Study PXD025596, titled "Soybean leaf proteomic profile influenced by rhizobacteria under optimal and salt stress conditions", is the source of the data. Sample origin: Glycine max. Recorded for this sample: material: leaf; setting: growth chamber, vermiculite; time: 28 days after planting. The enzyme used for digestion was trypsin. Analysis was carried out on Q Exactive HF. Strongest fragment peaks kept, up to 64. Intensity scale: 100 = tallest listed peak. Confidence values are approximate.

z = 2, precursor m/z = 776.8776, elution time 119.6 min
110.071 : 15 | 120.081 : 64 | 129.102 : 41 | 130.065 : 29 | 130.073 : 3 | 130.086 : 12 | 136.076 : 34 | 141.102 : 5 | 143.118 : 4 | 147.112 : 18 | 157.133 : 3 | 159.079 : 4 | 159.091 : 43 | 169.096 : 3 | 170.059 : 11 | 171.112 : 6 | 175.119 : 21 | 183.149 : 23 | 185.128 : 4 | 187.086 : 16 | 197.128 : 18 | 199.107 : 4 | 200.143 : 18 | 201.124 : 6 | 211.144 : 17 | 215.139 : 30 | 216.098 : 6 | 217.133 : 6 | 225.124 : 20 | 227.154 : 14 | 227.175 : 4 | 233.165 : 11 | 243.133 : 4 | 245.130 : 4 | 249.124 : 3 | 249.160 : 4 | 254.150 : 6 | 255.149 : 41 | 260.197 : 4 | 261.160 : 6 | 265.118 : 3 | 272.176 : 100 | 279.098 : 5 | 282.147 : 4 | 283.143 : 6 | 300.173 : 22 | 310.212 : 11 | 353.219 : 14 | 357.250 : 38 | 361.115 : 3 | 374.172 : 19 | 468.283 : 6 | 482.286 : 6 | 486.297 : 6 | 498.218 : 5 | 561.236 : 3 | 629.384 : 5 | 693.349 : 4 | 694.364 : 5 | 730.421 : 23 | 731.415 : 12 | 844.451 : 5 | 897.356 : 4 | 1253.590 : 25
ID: WIYDMNPFEPLK
Reliability: very strong, 99%
PTMs: none
Molecular formula: C75H105N15O19S
Theoretical neutral mass: 1551.7432 Da
Error: -1.6 ppm
Bonds covered: 7 of 11
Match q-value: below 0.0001
Organism: Glycine max
Residues the ladder does not order: W1-I2, Y3-M5, P7-F8
Peak assignments:
ion	m/z
y1	147.112
y2	260.197
y3	357.250
y4	486.297
y6	730.421
y7	844.451
y10	1253.590
b2	300.173
y1-H2O	129.102
y1-NH3	130.086
y4-H2O	468.283
a2	272.176
internal-PL-CO	183.149
internal-PL	211.144
internal-PF-CO	217.133
internal-PF	245.130
internal-YD	279.098
internal-PFE	374.172
imm(F)	120.081
imm(Y)	136.076
imm(W)	159.091